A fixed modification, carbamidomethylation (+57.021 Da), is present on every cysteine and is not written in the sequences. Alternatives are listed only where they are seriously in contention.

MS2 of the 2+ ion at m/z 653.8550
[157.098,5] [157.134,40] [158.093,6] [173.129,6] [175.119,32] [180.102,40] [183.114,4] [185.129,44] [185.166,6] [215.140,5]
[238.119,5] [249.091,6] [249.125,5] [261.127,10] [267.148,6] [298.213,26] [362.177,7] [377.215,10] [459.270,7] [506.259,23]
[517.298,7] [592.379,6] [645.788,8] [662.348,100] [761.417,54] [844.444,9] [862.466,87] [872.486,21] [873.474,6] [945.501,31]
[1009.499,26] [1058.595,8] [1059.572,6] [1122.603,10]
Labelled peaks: y6 at 662.348, y8 at 862.466, y7 at 761.417, b2 at 185.129, a2 at 157.134, y1 at 175.119, y9-CH4SO at 945.501, y9 at 1009.499, b3 at 298.213, y4 at 506.259, int. LM(ox) at 261.127, y3 at 377.215, int. LM(ox)T at 362.177, y1-NH3 at 158.093, int. M(ox)T at 249.091, int. VG at 157.098
What it could be:
1. ALLM(ox)TVGVETTR, probability 99%
Elemental formula: C55H99N15O19S; Precursor mass error: -0.6 ppm; Stretches of unproven order: A1-L2, G7-V8

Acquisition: Conditions of this sample: organism: Thalassiosira pseudonana; strain: CCMP1335; material: whole cells; treatment: cobalt added (no zinc); time: log phase; medium: EDTA-buffered trace metal seawater medium. Peptides were generated by digestion with trypsin. The spectra were recorded on Q Exactive.